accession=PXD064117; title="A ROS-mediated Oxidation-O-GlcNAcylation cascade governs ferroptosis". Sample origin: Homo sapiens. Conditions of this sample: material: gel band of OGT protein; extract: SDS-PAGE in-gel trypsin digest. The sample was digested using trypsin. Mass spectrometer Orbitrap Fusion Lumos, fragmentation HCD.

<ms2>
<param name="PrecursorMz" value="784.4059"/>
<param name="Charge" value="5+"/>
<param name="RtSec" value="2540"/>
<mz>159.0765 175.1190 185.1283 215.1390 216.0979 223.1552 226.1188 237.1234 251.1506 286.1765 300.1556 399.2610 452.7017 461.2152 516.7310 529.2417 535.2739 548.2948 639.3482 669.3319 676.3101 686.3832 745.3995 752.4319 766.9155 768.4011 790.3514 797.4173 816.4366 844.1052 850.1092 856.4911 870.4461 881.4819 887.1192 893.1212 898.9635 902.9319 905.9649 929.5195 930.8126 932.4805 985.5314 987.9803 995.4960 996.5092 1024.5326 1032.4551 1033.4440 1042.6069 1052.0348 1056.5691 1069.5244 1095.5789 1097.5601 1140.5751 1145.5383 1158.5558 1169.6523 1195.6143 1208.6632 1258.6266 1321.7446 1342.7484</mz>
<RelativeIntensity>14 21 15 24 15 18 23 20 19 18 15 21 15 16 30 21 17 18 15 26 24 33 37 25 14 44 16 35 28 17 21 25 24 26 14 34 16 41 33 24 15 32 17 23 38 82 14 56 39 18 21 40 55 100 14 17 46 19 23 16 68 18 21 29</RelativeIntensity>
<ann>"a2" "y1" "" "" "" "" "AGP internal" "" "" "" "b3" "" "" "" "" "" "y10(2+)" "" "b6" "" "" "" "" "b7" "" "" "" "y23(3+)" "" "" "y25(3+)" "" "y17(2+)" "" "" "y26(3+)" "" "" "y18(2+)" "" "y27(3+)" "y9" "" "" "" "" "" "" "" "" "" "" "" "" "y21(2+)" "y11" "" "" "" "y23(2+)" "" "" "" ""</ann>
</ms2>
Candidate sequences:
1. DAIKPNLM[Oxidation]QTLEGTPVFVHAGPFANIAHGNSSIIADR (confidence 0.90)
Modifications: oxidation on M8; Elemental formula: C173H273N49O53S; Share of listed intensity explained: 21%; Bonds covered: 14 of 36; Neutral mass: 3916.993 Da
Apparently also in the isolation window: HIDYFNNQIIVDLVEQQHK/3 at m/z 785.07, with 251.15 = b2 | 529.24 = b4 | 669.33 = y5 | 676.31 = b5 | 768.40 = y6 | 790.35 = b6 | 881.48 = y7 | 996.51 = y8 | 1032.46 = b8 | 1095.58 = y9 | 1145.54 = b9 | 1208.66 = y10 | 1258.63 = b10 | 1321.74 = y11